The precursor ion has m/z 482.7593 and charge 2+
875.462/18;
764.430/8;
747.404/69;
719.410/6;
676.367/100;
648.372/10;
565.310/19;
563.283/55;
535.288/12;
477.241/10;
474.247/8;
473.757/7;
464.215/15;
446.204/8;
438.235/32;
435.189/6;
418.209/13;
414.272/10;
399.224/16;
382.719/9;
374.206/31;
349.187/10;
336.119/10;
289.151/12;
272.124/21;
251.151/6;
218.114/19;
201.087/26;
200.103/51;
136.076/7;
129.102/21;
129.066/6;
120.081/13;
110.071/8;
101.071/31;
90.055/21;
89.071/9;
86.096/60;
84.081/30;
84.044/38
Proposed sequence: KGYDVIAQA, probability 99%
Modifications: none; Formula: C43H69N11O14; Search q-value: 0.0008; Measured neutral mass: 963.504 Da; Order not shown by the fragments: K1-Y3
Peak assignments: 84.044: immonium Q-17, 84.081: immonium K-17, 86.096: immonium L/I, 90.055: y1, 101.071: immonium Q, 136.076: immonium Y, 200.103: y2-18, 201.087: y2-17, 218.114: y2, 272.124: y3-17, 289.151: y3, 336.119: internal GYD, 349.187: b3, 374.206: b7^2, 399.224: internal DVIA, 435.189: internal GYDV, 438.235: b8^2, 446.204: b4-18, 464.215: b4, 473.757: parent-18^2, 474.247: parent-17^2, 535.288: a5, 563.283: b5, 648.372: a6, 676.367: b6, 719.410: a7, 747.404: b7, 875.462: b8

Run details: The sample comes from Homo sapiens. The sample: run type: fraction series; strain: SK-N-MC expressing HLA-A*02:01; material: cells; health: Ewing sarcoma; treatment: interferon gamma; dose: 100 IU/mL; time: 24 h; extract: HLA class I peptides (bb7.2 immunoprecipitation); fraction: 4. The workflow contained no protease digestion step. For these measurements the instrument was Orbitrap Fusion and fragmentation was done by HCD.